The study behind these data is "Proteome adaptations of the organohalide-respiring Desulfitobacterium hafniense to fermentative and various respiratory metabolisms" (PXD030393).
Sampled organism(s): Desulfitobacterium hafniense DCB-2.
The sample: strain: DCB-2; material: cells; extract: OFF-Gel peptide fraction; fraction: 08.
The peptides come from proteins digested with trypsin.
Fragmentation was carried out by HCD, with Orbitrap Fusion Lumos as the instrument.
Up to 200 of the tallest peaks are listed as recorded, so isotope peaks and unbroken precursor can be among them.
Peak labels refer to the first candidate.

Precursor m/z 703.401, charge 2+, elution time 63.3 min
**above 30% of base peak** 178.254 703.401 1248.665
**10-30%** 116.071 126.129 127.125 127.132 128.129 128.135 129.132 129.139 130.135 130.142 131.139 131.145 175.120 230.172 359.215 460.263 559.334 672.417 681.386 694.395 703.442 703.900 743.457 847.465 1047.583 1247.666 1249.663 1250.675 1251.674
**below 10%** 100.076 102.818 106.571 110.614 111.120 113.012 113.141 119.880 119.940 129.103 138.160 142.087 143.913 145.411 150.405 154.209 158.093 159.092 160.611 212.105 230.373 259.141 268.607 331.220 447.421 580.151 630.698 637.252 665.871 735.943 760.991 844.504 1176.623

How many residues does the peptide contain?
Residues: 11.

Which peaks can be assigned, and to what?
y1 (175.120), y8 (847.465), y10 (1047.583), b1 (359.215), b2 (460.263), b3 (559.334), b4 (672.417), b5 (743.457), b6 (844.504), y1-NH3 (158.093), y2-NH3 (259.141), a1 (331.220), precursor-H2O++ (694.395), precursor++ (703.401), whole tag (230.172), tag reporter (126.129), tag reporter (127.125), tag reporter (127.132), tag reporter (128.129), tag reporter (128.135), tag reporter (129.132), tag reporter (129.139), tag reporter (130.135), tag reporter (130.142), tag reporter (131.139), tag reporter (131.145), precursor++ 13C (703.900)

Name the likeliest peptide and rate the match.
[+229.1629]-ETVLATNTATR (0.99)

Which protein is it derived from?
Putative cell wall binding repeat 2-containing protein (Dhaf_1321, B8G259), residues 526 to 536.